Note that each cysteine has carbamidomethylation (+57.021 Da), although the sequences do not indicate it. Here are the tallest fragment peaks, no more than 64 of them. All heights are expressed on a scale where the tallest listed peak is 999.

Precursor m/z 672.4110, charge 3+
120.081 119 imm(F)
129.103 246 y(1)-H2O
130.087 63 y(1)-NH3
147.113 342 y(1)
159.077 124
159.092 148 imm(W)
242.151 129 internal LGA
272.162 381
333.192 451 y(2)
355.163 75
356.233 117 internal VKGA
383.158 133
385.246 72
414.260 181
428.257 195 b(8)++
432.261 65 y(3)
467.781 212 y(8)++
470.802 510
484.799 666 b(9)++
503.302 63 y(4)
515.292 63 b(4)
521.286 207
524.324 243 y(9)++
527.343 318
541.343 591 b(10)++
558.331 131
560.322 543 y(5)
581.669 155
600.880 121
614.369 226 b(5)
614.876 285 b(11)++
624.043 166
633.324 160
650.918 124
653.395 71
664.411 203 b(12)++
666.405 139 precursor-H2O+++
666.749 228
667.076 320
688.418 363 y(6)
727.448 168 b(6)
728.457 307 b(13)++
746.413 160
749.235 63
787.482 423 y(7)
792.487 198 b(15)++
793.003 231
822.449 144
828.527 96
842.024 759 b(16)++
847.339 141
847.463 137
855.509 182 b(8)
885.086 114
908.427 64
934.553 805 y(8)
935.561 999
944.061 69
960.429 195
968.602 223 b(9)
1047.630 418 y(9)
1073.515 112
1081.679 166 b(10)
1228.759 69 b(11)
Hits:
* RETKVLGALLFVKGAVWK (high)
Mass error: +1.0 ppm
Backbone bonds with an ion: 13 of 17
Protein match: Trafficking protein particle complex subunit 5 (TRAPPC5, Q8IUR0)
Protein positions: 78-95
Species: Homo sapiens
Measured neutral mass: 2014.211 Da
Order not shown by the fragments: R1-K4, G7-A8

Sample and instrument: Source organism: Homo sapiens. Digestion protease: trypsin. Fragmentation was carried out by HCD.